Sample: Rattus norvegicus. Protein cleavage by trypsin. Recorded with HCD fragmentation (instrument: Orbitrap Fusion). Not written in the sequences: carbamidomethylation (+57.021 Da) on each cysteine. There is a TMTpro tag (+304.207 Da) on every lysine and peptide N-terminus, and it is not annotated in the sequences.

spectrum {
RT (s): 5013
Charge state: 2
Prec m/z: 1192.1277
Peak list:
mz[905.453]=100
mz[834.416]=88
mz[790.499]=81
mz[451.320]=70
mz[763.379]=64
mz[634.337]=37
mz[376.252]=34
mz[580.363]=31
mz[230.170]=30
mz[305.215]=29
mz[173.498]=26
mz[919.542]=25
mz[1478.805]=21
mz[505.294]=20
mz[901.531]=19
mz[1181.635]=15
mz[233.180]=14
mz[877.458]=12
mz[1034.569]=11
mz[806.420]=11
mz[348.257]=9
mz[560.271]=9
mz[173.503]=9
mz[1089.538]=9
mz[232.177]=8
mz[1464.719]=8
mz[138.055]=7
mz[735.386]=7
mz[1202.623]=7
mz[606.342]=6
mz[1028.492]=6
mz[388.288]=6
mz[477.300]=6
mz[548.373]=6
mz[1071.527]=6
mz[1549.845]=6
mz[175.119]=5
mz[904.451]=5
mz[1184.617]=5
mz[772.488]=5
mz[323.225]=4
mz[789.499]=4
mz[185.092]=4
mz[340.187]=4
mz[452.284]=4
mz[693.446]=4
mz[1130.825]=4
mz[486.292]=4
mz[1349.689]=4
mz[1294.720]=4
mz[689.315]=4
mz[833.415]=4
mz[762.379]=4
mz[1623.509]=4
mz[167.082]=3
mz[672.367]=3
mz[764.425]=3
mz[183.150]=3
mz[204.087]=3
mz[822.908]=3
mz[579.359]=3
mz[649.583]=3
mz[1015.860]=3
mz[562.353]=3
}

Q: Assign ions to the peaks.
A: y1 +K (451.32) | y2 +E (580.36) | y3 +L (693.45) | y4 +P (790.50) | y5 +E (919.54) | y6 +D (1034.57) | y7 +F (1181.64) | y8 +I (1294.72) | y10 +PS (1478.81) | y11 +A (1549.85) | b1 +A (376.25) | b2 +E (505.29) | b3 +E (634.34) | b4 +E (763.38) | b5 +A (834.42) | b6 +A (905.45) | b8 +PS (1089.54) | b9 +I (1202.62) | b10 +F (1349.69) | b11 +D (1464.72) | y2-H2O (562.35) | y4-H2O (772.49) | y5-H2O (901.53) | b8-H2O (1071.53) | b9-H2O (1184.62) | a1 (348.26) | a2 (477.30) | a3 (606.34) | a4 (735.39) | a5 (806.42) | a6 (877.46) | int(PS-H2O) (167.08) | int(PS) (185.09) | int(EPL) (340.19) | int(PSIFD) (560.27) | int(PSIFDE) (689.32) | intact tag (305.22)

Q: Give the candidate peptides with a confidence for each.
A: AEEEAAPSIFDEPLEK 99%

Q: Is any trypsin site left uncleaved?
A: None were missed.

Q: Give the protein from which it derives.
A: Leiomodin-1 (Lmod1, A0A0G2K0D3), residues 304 to 319.

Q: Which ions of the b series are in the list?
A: b1, b2, b3, b4, b5, b6, b8, b9, b10 and b11.